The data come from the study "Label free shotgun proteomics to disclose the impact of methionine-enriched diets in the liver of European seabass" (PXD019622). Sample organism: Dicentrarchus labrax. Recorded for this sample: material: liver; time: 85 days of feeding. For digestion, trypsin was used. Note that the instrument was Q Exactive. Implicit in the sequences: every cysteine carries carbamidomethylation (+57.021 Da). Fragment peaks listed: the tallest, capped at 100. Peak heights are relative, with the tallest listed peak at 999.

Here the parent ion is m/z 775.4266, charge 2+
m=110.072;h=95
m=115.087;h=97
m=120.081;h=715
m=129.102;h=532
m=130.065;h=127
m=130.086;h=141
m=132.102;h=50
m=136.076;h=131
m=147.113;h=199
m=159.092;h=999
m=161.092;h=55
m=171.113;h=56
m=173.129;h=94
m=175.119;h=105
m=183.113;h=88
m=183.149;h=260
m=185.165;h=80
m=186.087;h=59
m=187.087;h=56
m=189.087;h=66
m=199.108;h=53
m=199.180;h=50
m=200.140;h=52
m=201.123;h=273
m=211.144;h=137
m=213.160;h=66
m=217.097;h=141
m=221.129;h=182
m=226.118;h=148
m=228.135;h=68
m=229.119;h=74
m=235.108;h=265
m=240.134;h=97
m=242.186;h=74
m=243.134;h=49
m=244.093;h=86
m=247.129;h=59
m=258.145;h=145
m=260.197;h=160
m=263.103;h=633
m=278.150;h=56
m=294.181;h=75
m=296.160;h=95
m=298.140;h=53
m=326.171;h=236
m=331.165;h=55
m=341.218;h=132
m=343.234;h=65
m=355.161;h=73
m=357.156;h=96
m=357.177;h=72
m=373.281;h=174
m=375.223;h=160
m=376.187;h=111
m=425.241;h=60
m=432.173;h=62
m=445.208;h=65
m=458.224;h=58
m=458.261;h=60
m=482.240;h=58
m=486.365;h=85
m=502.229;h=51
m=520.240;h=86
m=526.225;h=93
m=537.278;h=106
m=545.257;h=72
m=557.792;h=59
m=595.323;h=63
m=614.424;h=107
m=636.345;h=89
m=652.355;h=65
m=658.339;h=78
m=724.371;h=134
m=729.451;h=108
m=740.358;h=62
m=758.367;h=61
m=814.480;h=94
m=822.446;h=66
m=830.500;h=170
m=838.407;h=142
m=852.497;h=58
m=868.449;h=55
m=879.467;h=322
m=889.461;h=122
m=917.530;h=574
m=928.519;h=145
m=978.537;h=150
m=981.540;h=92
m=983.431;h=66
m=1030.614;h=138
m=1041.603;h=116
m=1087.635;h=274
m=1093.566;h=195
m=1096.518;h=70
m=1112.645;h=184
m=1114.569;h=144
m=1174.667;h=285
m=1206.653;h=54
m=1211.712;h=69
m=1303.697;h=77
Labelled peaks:
  147.113 y1
  260.197 y2
  373.281 y3
  486.365 y4
  614.424 y5
  729.451 y6
  830.500 y7
  917.530 y8
  1030.614 y9
  1087.635 y10
  1174.667 y11
  263.103 b2
  376.187 b3
  520.240 b5
  129.102 y1-18
  130.086 y1-17
  242.186 y2-18
  445.208 b4-18
  502.229 b5-18
  235.108 a2
  240.134 int LSG-18
  258.145 int LSG
  357.177 int DQI
  432.173 int STDQ
  458.224 int TDQI
  120.081 immonium F
Proposed peptide: FDLSGLSTDQILLK, 99%
Mods: none | Chemical formula: C70H116N16O23 | Calculated mass: 1548.8399 Da | Explained intensity: 40% | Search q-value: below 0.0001 | Protein match: Prune exopolyphosphatase 1 (LOC127358125, A0A8C4GU49) | Position in protein: 243-256 | Protein's organism: Dicentrarchus labrax | Neutral mass: 1548.839 Da | Residues the ladder does not order: F1-D2